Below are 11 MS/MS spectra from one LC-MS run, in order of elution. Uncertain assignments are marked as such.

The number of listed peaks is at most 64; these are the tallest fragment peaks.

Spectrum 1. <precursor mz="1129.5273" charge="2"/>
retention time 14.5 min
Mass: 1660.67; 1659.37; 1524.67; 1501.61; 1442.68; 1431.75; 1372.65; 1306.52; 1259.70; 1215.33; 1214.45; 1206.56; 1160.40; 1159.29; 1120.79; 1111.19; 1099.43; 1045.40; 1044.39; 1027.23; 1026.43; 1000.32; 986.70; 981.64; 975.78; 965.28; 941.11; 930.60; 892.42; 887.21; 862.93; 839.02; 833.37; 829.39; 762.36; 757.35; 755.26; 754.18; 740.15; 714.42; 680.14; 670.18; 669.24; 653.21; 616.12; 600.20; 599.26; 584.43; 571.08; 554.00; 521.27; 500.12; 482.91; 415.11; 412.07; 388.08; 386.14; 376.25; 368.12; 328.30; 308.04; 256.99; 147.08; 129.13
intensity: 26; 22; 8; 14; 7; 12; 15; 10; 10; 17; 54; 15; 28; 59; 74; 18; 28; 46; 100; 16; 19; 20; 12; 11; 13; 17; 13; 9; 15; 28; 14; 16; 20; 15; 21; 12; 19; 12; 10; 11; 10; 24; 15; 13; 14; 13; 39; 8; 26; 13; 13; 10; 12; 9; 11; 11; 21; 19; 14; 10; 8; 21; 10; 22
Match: AGKENVASENVDPNAEQETQK (very high, 99%)
Modifications: none | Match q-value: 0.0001
Fragment assignments: 147.08: y1+, 376.25: y3+, 762.36: y6+, 833.37: y7+, 1044.39: y9+, 1159.29: y10+, 1372.65: y12+, 1501.61: y13+, 256.99: b3+, 386.14: b4+, 500.12: b5+, 599.26: b6+, 670.18: b7+, 757.35: b8+, 1000.32: b10+, 1099.43: b11+, 1214.45: b12+, 616.12: y5-NH3+, 1026.43: y9-H2O+, 368.12: b4-H2O+, 653.21: b7-NH3+, 740.15: b8-NH3+, 129.13: b2+ or y1-H2O+, 571.08: a6+ or y10-H2O++, 1120.79: precursor-H2O++, 600.20: b6+ isotope, 1045.40: y9+ isotope, 1160.40: y10+ isotope, 1215.33: b12+ isotope

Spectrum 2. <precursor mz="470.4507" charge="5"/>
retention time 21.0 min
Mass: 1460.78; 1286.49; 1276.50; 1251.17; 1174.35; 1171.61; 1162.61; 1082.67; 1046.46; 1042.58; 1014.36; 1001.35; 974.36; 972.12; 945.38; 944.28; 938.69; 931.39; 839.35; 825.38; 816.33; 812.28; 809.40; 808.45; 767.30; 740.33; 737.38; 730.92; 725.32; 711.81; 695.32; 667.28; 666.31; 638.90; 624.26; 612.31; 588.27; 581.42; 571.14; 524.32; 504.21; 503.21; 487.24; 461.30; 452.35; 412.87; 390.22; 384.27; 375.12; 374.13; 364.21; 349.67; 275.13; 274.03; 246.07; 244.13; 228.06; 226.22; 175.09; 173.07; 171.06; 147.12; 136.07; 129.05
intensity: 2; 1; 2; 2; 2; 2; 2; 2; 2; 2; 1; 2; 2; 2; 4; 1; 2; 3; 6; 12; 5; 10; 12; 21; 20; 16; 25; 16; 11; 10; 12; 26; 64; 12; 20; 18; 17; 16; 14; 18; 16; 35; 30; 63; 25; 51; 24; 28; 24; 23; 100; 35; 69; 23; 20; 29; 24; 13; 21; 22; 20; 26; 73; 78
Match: KSGVTDHYALDDTHALHLARK (high, 90%)
Modifications: none | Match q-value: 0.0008
Fragment assignments: 147.12: y1+, 374.13: y3+, 487.24: y4+, 244.13: y4++, 624.26: y5+, 737.38: y6+, 808.45: y7+, 945.38: y8+, 1046.46: y9+, 581.42: y10++, 1276.50: y11+, 638.90: y11++, 695.32: y12++, 1460.78: y13+, 730.92: y13++, 812.28: y14++, 711.81: y19+++, 588.27: b6+, 725.32: b7+, 129.05: y1-H2O+, 571.14: b6-NH3+, 136.07: Imm-Y, 809.40: y7+ isotope

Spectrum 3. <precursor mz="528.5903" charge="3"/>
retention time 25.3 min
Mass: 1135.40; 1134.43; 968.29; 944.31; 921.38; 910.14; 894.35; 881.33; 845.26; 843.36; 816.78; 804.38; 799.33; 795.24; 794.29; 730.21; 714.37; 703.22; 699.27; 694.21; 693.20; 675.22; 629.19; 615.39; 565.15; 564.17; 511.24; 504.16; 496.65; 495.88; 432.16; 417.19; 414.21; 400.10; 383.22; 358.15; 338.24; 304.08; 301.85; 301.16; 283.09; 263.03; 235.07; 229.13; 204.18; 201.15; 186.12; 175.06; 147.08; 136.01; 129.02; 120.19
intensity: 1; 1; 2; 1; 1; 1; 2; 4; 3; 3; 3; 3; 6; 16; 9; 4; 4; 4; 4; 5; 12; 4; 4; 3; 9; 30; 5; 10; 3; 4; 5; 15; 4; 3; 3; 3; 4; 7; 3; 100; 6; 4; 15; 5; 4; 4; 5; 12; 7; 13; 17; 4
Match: VGKEDSSSTEFLER (very high, 99%)
Modifications: none | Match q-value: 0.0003
Fragment assignments: 175.06: y1+, 304.08: y2+, 417.19: y3+, 564.17: y4+, 693.20: y5+, 794.29: y6+, 881.33: y7+, 968.29: y8+, 714.37: y12++, 414.21: b4+, 703.22: b7+, 400.10: y3-NH3+, 675.22: y5-H2O+, 432.16: y7-H2O++, 129.02: a2+, 565.15: y4+ isotope, 694.21: y5+ isotope

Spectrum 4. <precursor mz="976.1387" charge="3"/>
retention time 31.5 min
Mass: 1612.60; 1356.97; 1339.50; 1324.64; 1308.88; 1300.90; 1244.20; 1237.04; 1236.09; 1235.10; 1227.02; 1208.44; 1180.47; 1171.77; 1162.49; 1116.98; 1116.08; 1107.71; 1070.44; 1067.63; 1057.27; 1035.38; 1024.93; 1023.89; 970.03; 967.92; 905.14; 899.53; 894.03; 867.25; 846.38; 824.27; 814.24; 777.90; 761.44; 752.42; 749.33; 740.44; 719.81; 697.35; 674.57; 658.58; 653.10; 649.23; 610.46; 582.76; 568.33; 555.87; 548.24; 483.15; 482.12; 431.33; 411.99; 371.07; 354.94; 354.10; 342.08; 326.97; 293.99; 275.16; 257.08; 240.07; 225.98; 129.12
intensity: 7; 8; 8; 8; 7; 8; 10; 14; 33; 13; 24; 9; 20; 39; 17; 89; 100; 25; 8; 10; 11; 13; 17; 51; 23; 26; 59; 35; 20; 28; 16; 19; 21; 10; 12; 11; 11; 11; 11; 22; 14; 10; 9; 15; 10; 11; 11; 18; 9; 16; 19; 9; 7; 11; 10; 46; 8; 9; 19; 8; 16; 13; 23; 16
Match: (ac)-ATPQQQPSPAGQLEKDSTSASENKEQK (high, 90%)
Modifications: acetylation on the N-terminus | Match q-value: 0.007
Fragment assignments: 275.16: y2+, 1208.44: y11+, 1023.89: y19++, 1116.08: y21++, 1180.47: y22++, 1244.20: y23++, 1356.97: y25++, 905.14: y25+++, 568.33: b5+, 129.12: y1-H2O+, 257.08: y2-H2O+, 1235.10: y23-H2O++, 1067.63: y20++ or b21-H2O++

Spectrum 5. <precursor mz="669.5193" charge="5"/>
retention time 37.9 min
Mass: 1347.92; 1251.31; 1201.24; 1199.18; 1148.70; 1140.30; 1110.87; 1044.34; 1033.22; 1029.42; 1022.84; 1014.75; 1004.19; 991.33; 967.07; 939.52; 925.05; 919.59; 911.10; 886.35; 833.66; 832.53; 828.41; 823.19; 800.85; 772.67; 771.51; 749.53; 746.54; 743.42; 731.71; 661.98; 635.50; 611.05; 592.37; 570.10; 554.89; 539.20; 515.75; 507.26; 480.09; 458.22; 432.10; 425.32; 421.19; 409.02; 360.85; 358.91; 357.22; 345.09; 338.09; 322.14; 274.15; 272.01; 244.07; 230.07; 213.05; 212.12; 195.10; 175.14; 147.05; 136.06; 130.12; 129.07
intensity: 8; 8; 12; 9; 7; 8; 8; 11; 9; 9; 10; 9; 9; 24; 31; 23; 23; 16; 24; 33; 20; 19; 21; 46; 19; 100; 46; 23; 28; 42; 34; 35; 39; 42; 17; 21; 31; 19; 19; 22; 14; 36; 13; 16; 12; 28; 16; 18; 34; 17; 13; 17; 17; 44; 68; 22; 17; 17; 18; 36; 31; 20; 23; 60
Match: unidentified

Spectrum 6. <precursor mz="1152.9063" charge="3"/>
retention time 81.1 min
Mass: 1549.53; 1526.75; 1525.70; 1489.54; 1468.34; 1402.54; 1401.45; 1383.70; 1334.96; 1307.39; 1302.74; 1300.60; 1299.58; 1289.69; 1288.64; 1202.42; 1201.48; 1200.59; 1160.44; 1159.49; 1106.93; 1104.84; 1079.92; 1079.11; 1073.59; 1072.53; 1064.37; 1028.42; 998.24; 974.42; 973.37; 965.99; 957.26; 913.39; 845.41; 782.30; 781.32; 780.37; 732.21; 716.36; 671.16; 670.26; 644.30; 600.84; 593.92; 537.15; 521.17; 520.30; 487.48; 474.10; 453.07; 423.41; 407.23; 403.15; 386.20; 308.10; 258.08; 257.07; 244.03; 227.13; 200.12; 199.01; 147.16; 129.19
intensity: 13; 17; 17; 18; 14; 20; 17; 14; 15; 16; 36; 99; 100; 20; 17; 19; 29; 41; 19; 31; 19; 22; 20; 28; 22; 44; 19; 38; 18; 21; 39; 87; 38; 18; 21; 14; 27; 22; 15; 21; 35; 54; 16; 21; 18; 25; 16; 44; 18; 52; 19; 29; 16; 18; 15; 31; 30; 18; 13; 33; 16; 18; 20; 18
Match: no confident match

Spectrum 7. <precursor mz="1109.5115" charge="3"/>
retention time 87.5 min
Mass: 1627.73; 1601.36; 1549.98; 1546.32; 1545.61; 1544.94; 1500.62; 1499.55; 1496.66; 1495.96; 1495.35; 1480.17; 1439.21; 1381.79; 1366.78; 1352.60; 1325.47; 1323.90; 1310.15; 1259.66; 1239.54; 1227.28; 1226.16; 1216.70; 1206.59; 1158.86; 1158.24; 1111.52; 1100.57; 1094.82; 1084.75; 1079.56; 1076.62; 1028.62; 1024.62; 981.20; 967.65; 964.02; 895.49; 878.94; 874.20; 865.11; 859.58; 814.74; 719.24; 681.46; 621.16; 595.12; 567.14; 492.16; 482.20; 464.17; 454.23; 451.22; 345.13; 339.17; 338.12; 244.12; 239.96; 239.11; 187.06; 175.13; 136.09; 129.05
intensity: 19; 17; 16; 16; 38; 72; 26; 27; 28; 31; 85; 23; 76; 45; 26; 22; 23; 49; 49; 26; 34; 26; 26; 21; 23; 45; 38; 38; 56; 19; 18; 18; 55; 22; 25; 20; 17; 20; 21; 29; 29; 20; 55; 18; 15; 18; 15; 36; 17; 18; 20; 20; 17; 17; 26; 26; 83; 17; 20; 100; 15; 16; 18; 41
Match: THVIDDESDYFATDSNQWLSQAERETLR (high, 90%)
Modifications: none | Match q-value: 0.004
Fragment assignments: 175.13: y1+, 874.20: y7+, 859.58: y14++, 967.65: y16++, 1076.62: y18++, 1158.24: y19++, 1323.90: y22++, 1495.35: y25++, 1544.94: y26++, 239.11: b2+, 338.12: b3+, 451.22: b4+, 681.46: b6+, 1206.59: y20-H2O++, 136.09: Imm-Y

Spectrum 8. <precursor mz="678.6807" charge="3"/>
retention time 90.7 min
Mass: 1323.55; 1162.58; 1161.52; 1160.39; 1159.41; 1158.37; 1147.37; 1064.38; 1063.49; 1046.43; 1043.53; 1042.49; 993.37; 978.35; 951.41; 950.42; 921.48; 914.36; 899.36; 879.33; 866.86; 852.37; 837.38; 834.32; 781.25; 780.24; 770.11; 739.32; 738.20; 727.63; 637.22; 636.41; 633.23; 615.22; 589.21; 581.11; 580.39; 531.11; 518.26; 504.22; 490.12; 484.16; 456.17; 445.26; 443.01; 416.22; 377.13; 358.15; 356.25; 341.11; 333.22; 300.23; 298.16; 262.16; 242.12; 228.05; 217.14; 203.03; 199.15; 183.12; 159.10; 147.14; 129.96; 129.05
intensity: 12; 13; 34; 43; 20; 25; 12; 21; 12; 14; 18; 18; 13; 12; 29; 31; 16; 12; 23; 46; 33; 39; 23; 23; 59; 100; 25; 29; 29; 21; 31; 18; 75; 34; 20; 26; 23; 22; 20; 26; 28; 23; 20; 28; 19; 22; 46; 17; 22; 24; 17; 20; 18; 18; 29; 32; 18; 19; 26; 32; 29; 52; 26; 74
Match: no peptide assigned

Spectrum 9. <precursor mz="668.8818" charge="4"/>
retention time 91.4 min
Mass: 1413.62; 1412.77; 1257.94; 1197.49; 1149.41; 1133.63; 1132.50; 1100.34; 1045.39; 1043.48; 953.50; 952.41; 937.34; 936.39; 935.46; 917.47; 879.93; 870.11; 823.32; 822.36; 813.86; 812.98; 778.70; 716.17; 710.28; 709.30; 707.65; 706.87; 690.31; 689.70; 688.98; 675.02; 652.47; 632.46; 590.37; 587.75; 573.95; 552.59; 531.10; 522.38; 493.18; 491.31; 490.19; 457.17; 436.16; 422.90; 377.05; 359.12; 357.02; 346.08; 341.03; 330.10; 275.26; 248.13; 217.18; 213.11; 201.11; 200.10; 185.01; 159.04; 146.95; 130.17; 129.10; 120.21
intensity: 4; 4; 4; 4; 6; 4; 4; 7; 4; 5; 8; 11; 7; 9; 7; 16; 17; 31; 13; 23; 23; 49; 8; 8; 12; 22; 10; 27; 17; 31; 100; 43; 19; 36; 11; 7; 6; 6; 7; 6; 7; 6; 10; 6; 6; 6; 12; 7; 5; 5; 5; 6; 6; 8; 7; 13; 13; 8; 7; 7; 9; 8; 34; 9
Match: none found

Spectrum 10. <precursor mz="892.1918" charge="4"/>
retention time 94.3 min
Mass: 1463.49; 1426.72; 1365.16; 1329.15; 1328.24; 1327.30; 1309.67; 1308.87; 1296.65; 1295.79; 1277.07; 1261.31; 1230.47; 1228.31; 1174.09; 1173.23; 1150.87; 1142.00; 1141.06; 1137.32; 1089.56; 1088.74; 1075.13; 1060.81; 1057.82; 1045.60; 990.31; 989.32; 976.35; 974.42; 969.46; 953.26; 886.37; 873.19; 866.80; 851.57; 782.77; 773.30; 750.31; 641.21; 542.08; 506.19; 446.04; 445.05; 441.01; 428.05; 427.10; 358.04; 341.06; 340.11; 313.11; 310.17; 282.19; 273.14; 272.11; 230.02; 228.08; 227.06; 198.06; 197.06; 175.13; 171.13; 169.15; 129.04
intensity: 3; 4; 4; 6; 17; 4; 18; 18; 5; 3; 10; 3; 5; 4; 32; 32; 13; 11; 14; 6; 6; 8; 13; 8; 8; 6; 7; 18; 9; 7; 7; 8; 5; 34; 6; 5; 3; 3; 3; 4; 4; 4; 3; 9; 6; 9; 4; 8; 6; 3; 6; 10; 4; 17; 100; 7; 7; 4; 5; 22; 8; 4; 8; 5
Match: DNQSPVPVIPPMDPVDRQIEFM(ox)PTKAPYDPR (high, 95%)
Modifications: oxidation on M22 | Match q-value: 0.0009
Fragment assignments: 175.13: y1+, 272.11: y2+, 1088.74: y18++, 1308.87: y22++, 873.19: y22+++, 1365.16: y23++, 1463.49: y25++, 1150.87: y30+++, 230.02: b2+, 358.04: b3+, 445.05: b4+, 542.08: b5+, 641.21: b6+, 851.57: b16++, 1060.81: b28+++, 340.11: b3-H2O+, 341.06: b3-NH3+, 427.10: b4-H2O+, 428.05: b4-NH3+, 446.04: b4+ isotope

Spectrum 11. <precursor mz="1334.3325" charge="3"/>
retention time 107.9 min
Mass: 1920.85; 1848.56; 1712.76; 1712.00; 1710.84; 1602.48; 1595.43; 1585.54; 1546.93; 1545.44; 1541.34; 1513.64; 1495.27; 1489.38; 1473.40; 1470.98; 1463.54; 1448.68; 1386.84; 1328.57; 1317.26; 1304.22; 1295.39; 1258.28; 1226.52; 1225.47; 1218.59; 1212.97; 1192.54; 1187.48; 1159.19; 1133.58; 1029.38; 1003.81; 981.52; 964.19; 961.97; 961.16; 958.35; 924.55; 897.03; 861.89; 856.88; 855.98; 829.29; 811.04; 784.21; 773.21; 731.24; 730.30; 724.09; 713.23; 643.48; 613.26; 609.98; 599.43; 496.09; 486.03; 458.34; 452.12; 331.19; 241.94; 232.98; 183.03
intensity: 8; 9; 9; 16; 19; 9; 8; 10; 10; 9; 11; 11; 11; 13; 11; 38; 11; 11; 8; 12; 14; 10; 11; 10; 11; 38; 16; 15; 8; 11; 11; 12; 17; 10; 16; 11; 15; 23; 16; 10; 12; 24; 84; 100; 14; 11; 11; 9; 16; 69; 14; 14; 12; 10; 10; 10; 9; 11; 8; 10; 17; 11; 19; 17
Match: FIPREEGPYEVEVTYDGVPIPGSPFPVEAVPSTNPSK (high, 90%)
Modifications: none | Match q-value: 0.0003
Fragment assignments: 331.19: y3+, 730.30: y7+, 1029.38: y10+, 1225.47: y12+, 613.26: y12++, 1710.84: y17+, 855.98: y17++, 1920.85: y19+, 961.16: y19++, 1218.59: b10+, 609.98: b10++, 724.09: b12++, 773.21: b13++, 713.23: y7-NH3+, 496.09: b4-H2O+, 232.98: a2+, 829.29: y8+ or b7+, 1328.57: precursor-H2O+++, 731.24: y7+ isotope, 1226.52: y12+ isotope, 1712.00: y17+ isotope

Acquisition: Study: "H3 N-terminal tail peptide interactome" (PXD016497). Source species: Xenopus laevis. The sample: material: egg extract; extract: biotinylated H3.3 N-terminal tail peptide pull-down, streptavidin beads. Protein digestion was performed with trypsin. The measurements used Orbitrap Fusion as the mass spectrometer and HCD for fragmentation. MS2 resolution: low (0.5 m/z tolerance).